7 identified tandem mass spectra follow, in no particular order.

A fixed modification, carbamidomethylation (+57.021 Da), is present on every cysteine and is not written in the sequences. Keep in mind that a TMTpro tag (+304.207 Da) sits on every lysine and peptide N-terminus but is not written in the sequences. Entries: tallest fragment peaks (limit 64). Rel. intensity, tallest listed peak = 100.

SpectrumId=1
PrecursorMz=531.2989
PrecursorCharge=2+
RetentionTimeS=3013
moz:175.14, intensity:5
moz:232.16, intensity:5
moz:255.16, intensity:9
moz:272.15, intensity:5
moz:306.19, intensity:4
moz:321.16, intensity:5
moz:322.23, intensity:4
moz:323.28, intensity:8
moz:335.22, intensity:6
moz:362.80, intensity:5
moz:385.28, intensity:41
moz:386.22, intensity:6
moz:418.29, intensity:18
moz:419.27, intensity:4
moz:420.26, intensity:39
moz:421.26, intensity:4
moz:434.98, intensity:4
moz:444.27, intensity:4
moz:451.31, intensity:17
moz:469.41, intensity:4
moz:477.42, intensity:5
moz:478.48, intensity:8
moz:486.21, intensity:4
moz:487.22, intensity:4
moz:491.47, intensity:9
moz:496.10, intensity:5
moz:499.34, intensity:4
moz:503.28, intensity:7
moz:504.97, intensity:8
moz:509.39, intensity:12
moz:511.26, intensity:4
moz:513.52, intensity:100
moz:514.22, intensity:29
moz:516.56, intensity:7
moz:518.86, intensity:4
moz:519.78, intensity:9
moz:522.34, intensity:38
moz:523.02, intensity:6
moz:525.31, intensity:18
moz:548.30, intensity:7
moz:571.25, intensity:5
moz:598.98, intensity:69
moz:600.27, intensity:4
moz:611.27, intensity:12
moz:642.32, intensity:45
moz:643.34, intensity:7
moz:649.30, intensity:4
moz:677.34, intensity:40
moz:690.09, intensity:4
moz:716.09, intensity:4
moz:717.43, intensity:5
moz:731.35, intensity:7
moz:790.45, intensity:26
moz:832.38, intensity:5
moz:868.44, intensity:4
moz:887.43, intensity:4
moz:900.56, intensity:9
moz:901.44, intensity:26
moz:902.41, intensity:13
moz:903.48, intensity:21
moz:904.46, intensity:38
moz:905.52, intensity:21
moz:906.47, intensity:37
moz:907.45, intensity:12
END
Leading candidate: DGAELPR
Probability: 0.99
Other candidates: n/a
Monoisotopic mass: 1060.5838 Da
Bonds covered: 5 of 6
Neutral mass: 1060.583 Da
Ions assigned: 175.14 -> y1, 255.16 -> y2-NH3, 272.15 -> y2, 385.28 -> y3, 386.22 -> y3+i, 420.26 -> b1, 421.26 -> b1+i, 514.22 -> y4, 522.34 -> p-H2O^2, 548.30 -> b3, 642.32 -> y6, 643.34 -> y6+i, 677.34 -> b4, 790.45 -> b5, 887.43 -> b6

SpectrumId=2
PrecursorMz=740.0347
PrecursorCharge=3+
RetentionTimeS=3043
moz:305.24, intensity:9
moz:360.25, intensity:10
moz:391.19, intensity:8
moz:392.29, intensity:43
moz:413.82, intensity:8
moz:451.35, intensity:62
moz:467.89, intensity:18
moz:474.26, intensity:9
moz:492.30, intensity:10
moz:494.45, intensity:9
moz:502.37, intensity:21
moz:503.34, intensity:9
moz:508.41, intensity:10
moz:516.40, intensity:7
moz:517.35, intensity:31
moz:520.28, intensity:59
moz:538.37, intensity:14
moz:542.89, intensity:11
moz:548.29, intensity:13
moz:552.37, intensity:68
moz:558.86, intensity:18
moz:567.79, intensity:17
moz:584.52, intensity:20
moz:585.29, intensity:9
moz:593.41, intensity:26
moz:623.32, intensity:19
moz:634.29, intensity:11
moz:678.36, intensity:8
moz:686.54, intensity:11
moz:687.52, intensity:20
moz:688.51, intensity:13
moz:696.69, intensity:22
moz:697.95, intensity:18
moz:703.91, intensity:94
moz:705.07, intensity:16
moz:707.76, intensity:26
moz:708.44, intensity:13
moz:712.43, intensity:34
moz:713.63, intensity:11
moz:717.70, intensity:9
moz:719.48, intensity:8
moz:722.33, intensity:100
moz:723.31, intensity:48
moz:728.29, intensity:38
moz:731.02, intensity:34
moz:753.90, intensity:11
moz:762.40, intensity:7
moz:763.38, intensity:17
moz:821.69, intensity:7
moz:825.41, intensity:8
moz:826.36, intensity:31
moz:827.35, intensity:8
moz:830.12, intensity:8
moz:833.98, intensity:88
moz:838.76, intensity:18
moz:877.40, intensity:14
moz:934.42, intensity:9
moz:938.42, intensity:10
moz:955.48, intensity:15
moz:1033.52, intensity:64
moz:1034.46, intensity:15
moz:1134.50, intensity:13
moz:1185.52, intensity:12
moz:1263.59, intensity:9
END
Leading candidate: SNQENGVTEENCTK
Probability: 0.98
Other candidates: n/a
Monoisotopic mass: 2217.0829 Da
Bonds covered: 11 of 13
Neutral mass: 2217.082 Da
Ions assigned: 392.29 -> b1, 413.82 -> y4^2, 451.35 -> y1, 508.41 -> b7-H2O^2, 517.35 -> b7^2, 542.89 -> y6^2, 552.37 -> y2, 558.86 -> b8-H2O^2, 567.79 -> b8^2, 593.41 -> y7^2, 623.32 -> b9-H2O^2, 712.43 -> y3, 719.48 -> y10-H2O^2, 728.29 -> y10^2, 753.90 -> b11^2, 763.38 -> b4, 826.36 -> y4, 827.35 -> y4+i, 833.98 -> b12^2, 877.40 -> b5, 934.42 -> b6, 955.48 -> y5, 1033.52 -> b7, 1034.46 -> b7+i, 1134.50 -> b8, 1185.52 -> y7, 1263.59 -> b9

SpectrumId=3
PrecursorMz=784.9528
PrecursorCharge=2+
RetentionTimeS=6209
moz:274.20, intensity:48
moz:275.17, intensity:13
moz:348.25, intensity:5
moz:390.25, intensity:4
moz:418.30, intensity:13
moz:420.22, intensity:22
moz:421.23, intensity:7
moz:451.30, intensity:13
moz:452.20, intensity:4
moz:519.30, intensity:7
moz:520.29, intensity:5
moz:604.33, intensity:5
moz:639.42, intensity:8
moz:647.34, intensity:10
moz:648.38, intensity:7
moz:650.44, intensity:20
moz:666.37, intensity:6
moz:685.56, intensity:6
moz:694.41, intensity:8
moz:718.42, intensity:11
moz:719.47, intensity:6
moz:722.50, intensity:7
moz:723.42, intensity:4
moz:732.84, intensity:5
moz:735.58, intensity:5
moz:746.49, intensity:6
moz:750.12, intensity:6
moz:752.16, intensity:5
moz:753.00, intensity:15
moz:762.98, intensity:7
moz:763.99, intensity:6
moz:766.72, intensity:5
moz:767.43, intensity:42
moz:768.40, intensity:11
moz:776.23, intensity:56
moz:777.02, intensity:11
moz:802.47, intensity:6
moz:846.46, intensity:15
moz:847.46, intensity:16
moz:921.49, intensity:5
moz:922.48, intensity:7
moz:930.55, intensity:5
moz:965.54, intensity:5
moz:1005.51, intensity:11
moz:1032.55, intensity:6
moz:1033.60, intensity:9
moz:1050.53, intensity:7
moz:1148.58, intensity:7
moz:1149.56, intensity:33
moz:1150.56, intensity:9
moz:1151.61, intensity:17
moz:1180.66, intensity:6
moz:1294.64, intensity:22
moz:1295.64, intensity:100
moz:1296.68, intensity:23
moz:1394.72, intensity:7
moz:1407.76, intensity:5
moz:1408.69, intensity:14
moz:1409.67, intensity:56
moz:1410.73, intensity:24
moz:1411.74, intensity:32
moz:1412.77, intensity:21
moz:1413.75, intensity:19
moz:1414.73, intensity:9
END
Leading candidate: IWYYSTK
Probability: 0.90
Other candidates: n/a
Monoisotopic mass: 1567.8896 Da
Bonds covered: 5 of 6
Neutral mass: 1567.891 Da
Ions assigned: 390.25 -> a1, 418.30 -> b1, 451.30 -> y1, 452.20 -> y1+i, 604.33 -> b2, 639.42 -> y3, 767.43 -> b3, 768.40 -> b3+i, 776.23 -> p-H2O^2, 802.47 -> y4, 930.55 -> b4, 965.54 -> y5, 1151.61 -> y6

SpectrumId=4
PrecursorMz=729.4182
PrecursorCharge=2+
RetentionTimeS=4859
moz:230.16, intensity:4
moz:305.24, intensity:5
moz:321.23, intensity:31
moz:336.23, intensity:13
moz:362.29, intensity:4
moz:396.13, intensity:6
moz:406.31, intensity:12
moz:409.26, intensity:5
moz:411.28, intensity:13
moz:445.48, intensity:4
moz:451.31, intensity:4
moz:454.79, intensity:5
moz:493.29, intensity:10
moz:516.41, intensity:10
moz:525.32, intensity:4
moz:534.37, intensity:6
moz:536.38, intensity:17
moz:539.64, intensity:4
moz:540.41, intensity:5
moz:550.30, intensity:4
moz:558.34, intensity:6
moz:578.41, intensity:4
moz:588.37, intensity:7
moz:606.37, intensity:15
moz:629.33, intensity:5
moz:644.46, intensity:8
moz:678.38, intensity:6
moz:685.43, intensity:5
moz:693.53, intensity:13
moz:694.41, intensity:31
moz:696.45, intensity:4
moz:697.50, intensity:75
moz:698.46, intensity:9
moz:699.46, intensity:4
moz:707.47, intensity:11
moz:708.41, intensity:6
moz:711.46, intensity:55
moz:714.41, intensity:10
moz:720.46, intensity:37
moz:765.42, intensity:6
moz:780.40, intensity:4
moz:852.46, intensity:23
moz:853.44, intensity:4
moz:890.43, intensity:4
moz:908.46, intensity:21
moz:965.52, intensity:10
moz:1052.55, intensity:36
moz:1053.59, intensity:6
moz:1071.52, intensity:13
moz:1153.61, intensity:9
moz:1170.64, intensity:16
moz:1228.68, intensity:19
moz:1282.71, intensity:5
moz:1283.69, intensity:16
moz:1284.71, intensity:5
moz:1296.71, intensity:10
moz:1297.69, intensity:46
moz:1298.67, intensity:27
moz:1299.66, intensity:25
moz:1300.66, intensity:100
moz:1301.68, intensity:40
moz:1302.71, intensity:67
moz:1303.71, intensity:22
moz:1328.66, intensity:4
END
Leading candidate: TSISSQYVIR
Probability: 0.99
Other candidates: n/a
Monoisotopic mass: 1456.8210 Da
Bonds covered: 9 of 9
Neutral mass: 1456.822 Da
Ions assigned: 406.31 -> b1, 493.29 -> b2, 550.30 -> y4, 578.41 -> a3, 588.37 -> b3-H2O, 606.37 -> b3, 678.38 -> y5, 693.53 -> b4, 720.46 -> p-H2O^2, 765.42 -> y6, 780.40 -> b5, 852.46 -> y7, 853.44 -> y7+i, 890.43 -> b6-H2O, 908.46 -> b6, 965.52 -> y8, 1052.55 -> y9, 1071.52 -> b7, 1153.61 -> b8-NH3, 1170.64 -> b8, 1283.69 -> b9, 1284.71 -> b9+i

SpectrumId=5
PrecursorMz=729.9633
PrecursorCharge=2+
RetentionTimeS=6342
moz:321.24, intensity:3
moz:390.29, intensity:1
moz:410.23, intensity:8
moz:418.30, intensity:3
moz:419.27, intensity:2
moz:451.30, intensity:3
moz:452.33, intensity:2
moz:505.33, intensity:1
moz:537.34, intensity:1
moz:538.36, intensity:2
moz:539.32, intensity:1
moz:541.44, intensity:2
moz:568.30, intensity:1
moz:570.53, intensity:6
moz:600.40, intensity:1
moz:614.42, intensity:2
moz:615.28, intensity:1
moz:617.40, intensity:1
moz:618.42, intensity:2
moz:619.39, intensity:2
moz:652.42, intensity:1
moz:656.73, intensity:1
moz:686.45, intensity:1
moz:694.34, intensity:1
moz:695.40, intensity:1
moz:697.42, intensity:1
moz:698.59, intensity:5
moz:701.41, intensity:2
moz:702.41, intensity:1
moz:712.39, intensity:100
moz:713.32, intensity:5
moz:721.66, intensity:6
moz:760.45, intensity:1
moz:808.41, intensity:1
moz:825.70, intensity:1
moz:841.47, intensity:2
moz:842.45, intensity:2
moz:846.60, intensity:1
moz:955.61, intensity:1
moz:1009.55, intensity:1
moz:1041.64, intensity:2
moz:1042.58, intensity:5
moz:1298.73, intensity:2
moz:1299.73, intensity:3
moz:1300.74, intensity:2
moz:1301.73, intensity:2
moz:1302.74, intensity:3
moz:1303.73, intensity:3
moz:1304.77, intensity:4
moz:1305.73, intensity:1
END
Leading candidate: ISILNYK
Probability: 0.90
Other candidates: n/a
Monoisotopic mass: 1457.9103 Da
Bonds covered: 2 of 6
Neutral mass: 1457.912 Da
Ions assigned: 418.30 -> b1, 451.30 -> y1

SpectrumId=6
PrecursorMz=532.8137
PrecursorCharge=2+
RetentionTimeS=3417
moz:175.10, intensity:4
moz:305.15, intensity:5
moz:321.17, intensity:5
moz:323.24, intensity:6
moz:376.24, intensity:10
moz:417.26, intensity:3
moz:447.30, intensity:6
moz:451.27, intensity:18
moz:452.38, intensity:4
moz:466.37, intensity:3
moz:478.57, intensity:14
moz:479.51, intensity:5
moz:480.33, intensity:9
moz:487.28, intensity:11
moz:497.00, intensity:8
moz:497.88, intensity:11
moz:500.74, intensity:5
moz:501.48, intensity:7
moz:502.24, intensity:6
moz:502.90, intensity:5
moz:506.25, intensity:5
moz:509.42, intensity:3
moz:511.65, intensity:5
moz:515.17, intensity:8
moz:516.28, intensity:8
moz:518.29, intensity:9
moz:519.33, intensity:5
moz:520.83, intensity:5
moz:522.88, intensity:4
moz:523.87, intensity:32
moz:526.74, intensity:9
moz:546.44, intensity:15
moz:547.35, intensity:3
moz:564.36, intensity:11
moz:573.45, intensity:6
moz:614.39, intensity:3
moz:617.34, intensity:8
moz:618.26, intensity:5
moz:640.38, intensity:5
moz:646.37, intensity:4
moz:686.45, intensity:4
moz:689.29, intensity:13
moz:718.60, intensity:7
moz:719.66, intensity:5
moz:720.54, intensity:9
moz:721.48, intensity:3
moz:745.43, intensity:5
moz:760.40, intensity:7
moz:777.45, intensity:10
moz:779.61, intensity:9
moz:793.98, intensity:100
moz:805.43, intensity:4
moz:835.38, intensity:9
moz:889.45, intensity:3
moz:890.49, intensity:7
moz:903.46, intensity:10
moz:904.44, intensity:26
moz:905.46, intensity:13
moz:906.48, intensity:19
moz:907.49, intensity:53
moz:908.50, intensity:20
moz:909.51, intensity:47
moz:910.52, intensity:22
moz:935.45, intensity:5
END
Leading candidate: AAVACLR
Probability: 0.90
Other candidates: n/a
Monoisotopic mass: 1063.6133 Da
Bonds covered: 6 of 6
Neutral mass: 1063.613 Da
Ions assigned: 175.10 -> y1, 376.24 -> b1, 447.30 -> b2, 518.29 -> a3, 523.87 -> p-H2O^2, 546.44 -> b3, 547.35 -> b3+i, 617.34 -> b4, 689.29 -> y6, 777.45 -> b5, 890.49 -> b6

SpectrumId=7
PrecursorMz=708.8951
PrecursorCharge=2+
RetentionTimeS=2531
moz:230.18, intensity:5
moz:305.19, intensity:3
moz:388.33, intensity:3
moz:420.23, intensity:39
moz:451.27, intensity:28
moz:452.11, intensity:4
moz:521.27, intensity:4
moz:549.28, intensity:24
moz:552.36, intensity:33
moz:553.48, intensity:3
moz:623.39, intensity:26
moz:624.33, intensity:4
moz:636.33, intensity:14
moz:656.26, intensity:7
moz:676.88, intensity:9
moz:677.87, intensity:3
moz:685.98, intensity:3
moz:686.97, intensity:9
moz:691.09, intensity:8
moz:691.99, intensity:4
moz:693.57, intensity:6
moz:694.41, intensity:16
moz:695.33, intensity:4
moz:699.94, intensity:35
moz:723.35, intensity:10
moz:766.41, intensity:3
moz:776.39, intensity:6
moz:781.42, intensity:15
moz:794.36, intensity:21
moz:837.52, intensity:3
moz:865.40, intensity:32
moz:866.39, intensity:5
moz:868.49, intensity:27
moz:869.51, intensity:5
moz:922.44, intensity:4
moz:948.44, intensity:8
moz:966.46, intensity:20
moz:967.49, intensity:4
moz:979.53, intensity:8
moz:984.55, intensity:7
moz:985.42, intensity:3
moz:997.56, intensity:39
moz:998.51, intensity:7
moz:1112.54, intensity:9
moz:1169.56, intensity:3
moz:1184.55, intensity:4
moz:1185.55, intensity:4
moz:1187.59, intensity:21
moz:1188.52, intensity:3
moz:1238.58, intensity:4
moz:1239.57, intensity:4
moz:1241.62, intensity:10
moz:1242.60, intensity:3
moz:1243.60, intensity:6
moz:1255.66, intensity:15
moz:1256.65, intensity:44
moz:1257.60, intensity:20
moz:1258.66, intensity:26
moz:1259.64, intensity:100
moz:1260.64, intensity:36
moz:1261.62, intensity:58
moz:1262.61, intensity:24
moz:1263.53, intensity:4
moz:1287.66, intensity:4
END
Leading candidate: DESSAATK
Probability: 0.99
Other candidates: n/a
Monoisotopic mass: 1415.7753 Da
Bonds covered: 7 of 7
Neutral mass: 1415.776 Da
Ions assigned: 420.23 -> b1, 451.27 -> y1, 452.11 -> y1+i, 521.27 -> a2, 549.28 -> b2, 552.36 -> y2, 553.48 -> y2+i, 623.39 -> y3, 624.33 -> y3+i, 636.33 -> b3, 694.41 -> y4, 699.94 -> p-H2O^2, 723.35 -> b4, 766.41 -> a5, 776.39 -> b5-H2O, 781.42 -> y5, 794.36 -> b5, 865.40 -> b6, 866.39 -> b6+i, 868.49 -> y6, 869.51 -> y6+i, 948.44 -> b7-H2O, 966.46 -> b7, 967.49 -> b7+i, 979.53 -> y7-H2O, 997.56 -> y7, 998.51 -> y7+i

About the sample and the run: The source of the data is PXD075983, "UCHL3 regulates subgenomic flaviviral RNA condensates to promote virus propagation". Sample source (organism): Homo sapiens. Conditions of this sample: strain: HEK293; material: streptavidin pulldown of cell lysate; extract: biotinylated proteins (BASU proximity labelling, streptavidin enrichment); mixed conditions: ZIKV sfRNA-BoxB or control RNA motif, Zika virus or mock infection. The proteins had been digested by trypsin. For these measurements the instrument was Q Exactive HF and fragmentation was done by CID. Fragments were measured at unit resolution, so match them within 0.5 m/z.